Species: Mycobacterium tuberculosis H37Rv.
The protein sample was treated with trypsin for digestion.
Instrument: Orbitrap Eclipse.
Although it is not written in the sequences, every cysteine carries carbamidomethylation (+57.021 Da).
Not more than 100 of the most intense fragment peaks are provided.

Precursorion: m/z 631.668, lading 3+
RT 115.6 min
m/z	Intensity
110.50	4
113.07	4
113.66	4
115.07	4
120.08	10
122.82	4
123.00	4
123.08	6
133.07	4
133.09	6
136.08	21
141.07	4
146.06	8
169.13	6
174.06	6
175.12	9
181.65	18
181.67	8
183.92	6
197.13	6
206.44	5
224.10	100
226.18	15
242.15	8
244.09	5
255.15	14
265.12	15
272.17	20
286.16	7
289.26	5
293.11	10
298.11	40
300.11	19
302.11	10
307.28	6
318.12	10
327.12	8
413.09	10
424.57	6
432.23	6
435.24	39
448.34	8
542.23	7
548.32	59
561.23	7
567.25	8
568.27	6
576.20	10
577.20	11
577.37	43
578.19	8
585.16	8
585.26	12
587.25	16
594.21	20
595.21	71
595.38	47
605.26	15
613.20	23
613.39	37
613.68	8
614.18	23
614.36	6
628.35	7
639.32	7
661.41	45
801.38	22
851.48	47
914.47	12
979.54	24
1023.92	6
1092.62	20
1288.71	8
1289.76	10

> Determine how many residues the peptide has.
Residue count: 16.

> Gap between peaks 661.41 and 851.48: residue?
Peak-to-peak difference 190.07; matches tryptophan (W) with oxidation to kynurenine, residue mass 190.07.

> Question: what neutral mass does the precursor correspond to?
The neutral mass is 1891.982 Da, from (m/z − 1.00728) × 3.

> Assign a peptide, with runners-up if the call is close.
{"YEGGPTPVLQW[Trp->Kynurenin]LLYPR": "90%"}

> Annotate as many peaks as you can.
| m/z | ion |
|---|---|
| 175.12 | y1 |
| 272.17 | y2 |
| 435.24 | y3 |
| 548.32 | y4 |
| 661.41 | y5 |
| 851.48 | y6 |
| 979.54 | y7 |
| 1092.62 | y8 |
| 293.11 | b2 |
| 605.26 | b6 |
| 801.38 | b8 |
| 914.47 | b9 |
| 255.15 | y2-NH3 |
| 587.25 | b6-H2O |
| 265.12 | a2 |
| 244.09 | int EGG |
| 432.23 | int LQW[Trp->Kynurenin] |
| 628.35 | int PVLQW[Trp->Kynurenin] |
| 136.08 | Y immonium |

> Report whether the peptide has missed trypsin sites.
No, none.

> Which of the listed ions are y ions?
y1, y2, y3, y4, y5, y6, y7 and y8.